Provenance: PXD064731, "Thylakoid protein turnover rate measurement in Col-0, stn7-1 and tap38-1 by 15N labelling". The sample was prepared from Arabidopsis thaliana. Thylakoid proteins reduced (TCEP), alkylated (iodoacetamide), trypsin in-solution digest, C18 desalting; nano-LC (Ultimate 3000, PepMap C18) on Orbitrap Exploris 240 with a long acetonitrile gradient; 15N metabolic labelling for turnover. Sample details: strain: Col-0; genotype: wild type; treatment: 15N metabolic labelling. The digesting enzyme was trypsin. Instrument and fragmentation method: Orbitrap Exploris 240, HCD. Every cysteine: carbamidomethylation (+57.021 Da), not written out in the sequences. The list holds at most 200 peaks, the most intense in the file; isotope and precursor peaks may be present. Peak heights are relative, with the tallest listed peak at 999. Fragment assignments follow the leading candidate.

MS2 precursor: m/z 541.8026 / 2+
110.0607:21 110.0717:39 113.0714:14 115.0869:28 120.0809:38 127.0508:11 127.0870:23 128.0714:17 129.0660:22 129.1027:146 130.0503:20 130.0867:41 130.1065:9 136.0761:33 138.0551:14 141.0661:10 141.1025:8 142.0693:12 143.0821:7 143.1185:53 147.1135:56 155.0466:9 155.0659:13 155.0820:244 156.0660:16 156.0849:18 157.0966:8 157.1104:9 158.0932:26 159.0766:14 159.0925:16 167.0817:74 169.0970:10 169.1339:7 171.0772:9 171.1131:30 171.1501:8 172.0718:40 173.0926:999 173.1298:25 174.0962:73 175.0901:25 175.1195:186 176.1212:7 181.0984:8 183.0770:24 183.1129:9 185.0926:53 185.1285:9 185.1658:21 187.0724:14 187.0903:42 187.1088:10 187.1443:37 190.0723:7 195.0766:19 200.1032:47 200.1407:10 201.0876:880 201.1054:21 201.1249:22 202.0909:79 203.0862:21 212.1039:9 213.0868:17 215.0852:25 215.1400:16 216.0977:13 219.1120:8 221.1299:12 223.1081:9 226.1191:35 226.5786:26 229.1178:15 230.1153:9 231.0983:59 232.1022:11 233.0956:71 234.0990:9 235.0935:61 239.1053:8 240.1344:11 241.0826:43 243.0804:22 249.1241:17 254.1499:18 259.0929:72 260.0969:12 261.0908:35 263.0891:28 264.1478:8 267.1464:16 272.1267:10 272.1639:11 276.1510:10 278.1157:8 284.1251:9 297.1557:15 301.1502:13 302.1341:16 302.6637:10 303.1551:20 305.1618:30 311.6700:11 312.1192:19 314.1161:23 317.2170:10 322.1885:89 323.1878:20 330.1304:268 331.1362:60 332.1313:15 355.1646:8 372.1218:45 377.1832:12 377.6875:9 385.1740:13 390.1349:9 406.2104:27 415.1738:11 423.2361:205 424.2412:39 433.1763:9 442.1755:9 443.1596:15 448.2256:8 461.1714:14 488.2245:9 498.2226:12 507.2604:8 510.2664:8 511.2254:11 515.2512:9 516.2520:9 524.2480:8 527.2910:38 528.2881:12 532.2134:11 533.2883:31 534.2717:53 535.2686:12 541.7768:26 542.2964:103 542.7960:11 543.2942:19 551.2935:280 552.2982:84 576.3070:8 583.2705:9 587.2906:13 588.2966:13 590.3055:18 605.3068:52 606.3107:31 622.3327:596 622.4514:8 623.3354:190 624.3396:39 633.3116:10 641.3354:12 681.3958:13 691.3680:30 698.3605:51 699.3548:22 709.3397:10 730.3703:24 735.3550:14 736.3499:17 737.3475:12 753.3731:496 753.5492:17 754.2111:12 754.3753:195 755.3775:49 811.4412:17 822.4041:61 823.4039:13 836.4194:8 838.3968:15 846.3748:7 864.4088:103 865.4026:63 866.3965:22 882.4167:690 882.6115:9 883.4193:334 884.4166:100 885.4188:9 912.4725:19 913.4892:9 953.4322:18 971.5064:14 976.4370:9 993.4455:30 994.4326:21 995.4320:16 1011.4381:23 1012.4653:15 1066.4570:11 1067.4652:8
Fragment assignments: 143.1185 (a2); 158.0932 (y1-NH3); 171.1131 (b2); 175.1195 (y1); 176.1212 (y1 iso1); 254.1499 (b3-H2O); 264.1478 (y5++); 272.1639 (b3); 510.2664 (y5-NH3); 527.2910 (y5); 533.2883 (precursor-NH3++); 641.3354 (y6); 698.3605 (y7); 811.4412 (y8); 912.4725 (y9)
First choice: AVTIGNPPSAR - 65%
Neutral mass: 1081.591 Da